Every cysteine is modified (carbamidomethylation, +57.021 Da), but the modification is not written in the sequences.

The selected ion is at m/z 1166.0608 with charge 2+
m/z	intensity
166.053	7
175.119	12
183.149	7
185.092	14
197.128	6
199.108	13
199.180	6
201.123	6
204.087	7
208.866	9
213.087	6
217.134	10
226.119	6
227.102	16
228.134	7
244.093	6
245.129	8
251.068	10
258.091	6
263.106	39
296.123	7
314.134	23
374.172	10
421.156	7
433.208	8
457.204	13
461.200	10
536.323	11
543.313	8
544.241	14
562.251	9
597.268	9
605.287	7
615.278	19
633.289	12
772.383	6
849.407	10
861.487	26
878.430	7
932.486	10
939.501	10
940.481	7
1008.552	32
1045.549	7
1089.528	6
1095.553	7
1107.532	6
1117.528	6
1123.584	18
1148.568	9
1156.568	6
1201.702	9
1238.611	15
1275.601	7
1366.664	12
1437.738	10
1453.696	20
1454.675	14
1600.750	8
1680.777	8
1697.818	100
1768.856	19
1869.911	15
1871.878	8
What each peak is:
m/z 175.119: y1
m/z 185.092: b2
m/z 197.128: PV internal
m/z 199.108: PE-CO internal
m/z 217.134: PF-CO internal
m/z 227.102: PE internal
m/z 244.093: QD internal
m/z 245.129: PF internal
m/z 296.123: b3-H2O
m/z 314.134: b3
m/z 374.172: PEF internal
m/z 433.208: a4
m/z 461.200: b4
m/z 536.323: y4
m/z 544.241: b5-H2O
m/z 562.251: b5
m/z 615.278: b6-H2O
m/z 633.289: b6
m/z 849.407: y14^2
m/z 861.487: y7
m/z 1008.552: y8
m/z 1123.584: y9
m/z 1238.611: y10
m/z 1366.664: y11
m/z 1453.696: y12
m/z 1680.777: y14-NH3
m/z 1697.818: y14
m/z 1768.856: y15
m/z 1869.911: y16
Plausible peptides: {"SPEFTAPFSQDDFPVEFTIR isolated at M+1": "highly likely"}
Modified residues: none
Elemental formula: C108H152N24O34
Monoisotopic mass: 2329.0903 Da
Matched intensity: 61%
Order not fixed by the main ion series: S1-P2, P7-F8, P14-E16, F17-I19

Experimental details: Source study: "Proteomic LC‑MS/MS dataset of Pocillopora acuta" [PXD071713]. This sample is of Pocillopora acuta origin. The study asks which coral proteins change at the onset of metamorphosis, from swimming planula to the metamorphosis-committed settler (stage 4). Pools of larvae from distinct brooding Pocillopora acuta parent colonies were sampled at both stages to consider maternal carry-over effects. Sample conditions: material: whole larvae (pool of 10); time: planula larva. Protease for the digest: trypsin. Mass spectrometer Q Exactive HF, fragmentation HCD.